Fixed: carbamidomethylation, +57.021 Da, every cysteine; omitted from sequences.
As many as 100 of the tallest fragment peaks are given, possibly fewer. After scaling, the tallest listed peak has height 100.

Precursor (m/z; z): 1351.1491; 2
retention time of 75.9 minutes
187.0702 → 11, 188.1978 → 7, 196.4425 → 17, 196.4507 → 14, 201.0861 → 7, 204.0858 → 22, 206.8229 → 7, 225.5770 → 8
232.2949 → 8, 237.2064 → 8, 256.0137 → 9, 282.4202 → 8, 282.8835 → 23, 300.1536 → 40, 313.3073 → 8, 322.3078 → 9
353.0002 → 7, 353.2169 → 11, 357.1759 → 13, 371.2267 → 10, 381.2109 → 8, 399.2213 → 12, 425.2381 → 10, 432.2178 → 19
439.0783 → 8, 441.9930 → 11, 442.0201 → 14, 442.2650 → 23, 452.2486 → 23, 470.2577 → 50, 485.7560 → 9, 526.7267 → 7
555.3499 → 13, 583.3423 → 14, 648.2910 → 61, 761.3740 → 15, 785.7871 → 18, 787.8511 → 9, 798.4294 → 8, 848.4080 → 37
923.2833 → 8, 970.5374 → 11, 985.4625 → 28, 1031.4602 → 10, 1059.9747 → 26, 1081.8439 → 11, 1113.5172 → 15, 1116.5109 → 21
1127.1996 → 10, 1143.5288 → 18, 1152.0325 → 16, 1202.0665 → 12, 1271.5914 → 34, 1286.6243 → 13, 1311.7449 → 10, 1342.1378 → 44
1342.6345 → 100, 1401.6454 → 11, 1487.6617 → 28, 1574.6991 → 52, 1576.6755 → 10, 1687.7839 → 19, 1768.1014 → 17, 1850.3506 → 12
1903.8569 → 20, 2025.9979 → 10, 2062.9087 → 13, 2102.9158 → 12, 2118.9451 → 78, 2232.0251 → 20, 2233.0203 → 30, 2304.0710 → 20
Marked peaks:
432.22 → y_3+ +QER
648.29 → y_5+ +SE
761.37 → y_6+ +I
848.41 → y_7+ +S
985.46 → y_8+ +H
1113.52 → y_9+ +Q
1271.59 → y_11+ +GT
1487.66 → y_13+ +SE
1574.70 → y_14+ +S
787.85 → y_14++
1687.78 → y_15+ +I
1903.86 → y_17+ +SE
1031.46 → y_19++ +GT
2118.95 → y_20+ +G
1059.97 → y_20++
2232.03 → y_21+ +I
1116.51 → y_21++
1152.03 → y_22++ +A
1286.62 → y_25++ +GIV
187.07 → b_2+ +EG
300.15 → b_3+ +I
399.22 → b_4+ +V
470.26 → b_5+ +A
583.34 → b_6+ +I
798.43 → b_9+ +GGT
1143.53 → y_22-NH3++
381.21 → b_4-H2O+
452.25 → b_5-H2O+
371.23 → a_4+
442.27 → a_5+
555.35 → a_6+
1342.14 → p-H2O++
1342.63 → p-NH3++
2233.02 → y_21+ M+1
Best match: EGIVAIGGTSEISSEGTQHSISEQER
Certainty: 0.99
Competing matches: none found
Calculated mass: 2700.2838 Da | Precursor error: -0.1 ppm | Matched intensity: 68% | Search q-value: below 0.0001 | Protein match: Plastin-3 (LOC115568982, A0A671WPF7)

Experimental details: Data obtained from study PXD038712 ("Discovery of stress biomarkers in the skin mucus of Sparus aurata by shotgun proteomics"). The specimen is from Sparus aurata. Sample conditions: material: skin mucus; treatment: hypoxia. Proteins were cut into peptides with trypsin. Instrument used: Q Exactive.